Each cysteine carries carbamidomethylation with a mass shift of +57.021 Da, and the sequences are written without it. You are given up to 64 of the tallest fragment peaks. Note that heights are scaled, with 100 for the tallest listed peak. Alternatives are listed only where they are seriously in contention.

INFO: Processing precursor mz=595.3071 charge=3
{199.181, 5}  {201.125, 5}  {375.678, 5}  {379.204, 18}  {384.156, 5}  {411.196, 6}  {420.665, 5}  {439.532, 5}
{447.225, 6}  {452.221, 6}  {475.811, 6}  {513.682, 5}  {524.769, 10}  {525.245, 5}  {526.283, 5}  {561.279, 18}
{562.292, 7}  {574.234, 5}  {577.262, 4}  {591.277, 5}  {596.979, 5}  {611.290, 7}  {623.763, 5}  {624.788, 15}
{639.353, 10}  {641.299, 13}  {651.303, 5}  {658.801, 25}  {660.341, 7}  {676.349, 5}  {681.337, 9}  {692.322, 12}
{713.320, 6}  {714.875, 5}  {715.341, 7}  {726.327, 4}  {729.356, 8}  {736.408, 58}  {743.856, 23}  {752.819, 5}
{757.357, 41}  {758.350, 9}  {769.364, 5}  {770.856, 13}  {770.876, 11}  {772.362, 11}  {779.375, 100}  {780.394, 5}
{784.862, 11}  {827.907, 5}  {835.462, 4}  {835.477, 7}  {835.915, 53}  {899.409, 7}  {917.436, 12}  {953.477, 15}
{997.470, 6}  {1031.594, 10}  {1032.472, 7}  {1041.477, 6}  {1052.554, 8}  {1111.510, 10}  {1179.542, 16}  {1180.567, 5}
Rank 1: IIAGLHFDQEVNHYK [0.99]
Modified residues: none
Elemental formula: C82H122N22O23
Monoisotopic mass: 1782.9053 Da
Intensity explained: 41%
Bonds covered: 10 of 14
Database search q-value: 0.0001
From protein: Ethanolamine-phosphate cytidylyltransferase (PCYT2, Q99447)
Taxon: Homo sapiens
Measured neutral mass: 1782.899 Da
Order taken from the database: Q9-E10, N12-K15
Matched peaks:
{199.181, 5}[a(2)]  {201.125, 5}[?]  {375.678, 5}[?]  {379.204, 18}[?]  {384.156, 5}[?]  {411.196, 6}[?]  {420.665, 5}[?]  {439.532, 5}[?]
{447.225, 6}[?]  {452.221, 6}[?]  {475.811, 6}[?]  {513.682, 5}[?]  {524.769, 10}[?]  {525.245, 5}[?]  {526.283, 5}[?]  {561.279, 18}[y(4)]
{562.292, 7}[?]  {574.234, 5}[?]  {577.262, 4}[?]  {591.277, 5}[?]  {596.979, 5}[?]  {611.290, 7}[?]  {623.763, 5}[?]  {624.788, 15}[?]
{639.353, 10}[?]  {641.299, 13}[?]  {651.303, 5}[?]  {658.801, 25}[y(10)^2]  {660.341, 7}[y(5)]  {676.349, 5}[?]  {681.337, 9}[?]  {692.322, 12}[?]
{713.320, 6}[?]  {714.875, 5}[?]  {715.341, 7}[y(11)^2]  {726.327, 4}[?]  {729.356, 8}[b(13)-17^2]  {736.408, 58}[?]  {743.856, 23}[y(12)^2]  {752.819, 5}[?]
{757.357, 41}[?]  {758.350, 9}[?]  {769.364, 5}[?]  {770.856, 13}[y(13)-17^2]  {770.876, 11}[?]  {772.362, 11}[y(6)-17]  {779.375, 100}[y(13)^2]  {780.394, 5}[?]
{784.862, 11}[?]  {827.907, 5}[?]  {835.462, 4}[?]  {835.477, 7}[?]  {835.915, 53}[y(14)^2]  {899.409, 7}[?]  {917.436, 12}[y(7)]  {953.477, 15}[?]
{997.470, 6}[?]  {1031.594, 10}[?]  {1032.472, 7}[y(8)]  {1041.477, 6}[?]  {1052.554, 8}[?]  {1111.510, 10}[?]  {1179.542, 16}[y(9)]  {1180.567, 5}[?]

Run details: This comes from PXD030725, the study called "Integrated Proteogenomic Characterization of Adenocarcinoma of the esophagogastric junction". Origin (species): Homo sapiens. Conditions of this sample: material: esophagogastric junction tissue. Enzymatic digestion was performed using trypsin. Tandem mass spectra were obtained on autoflex.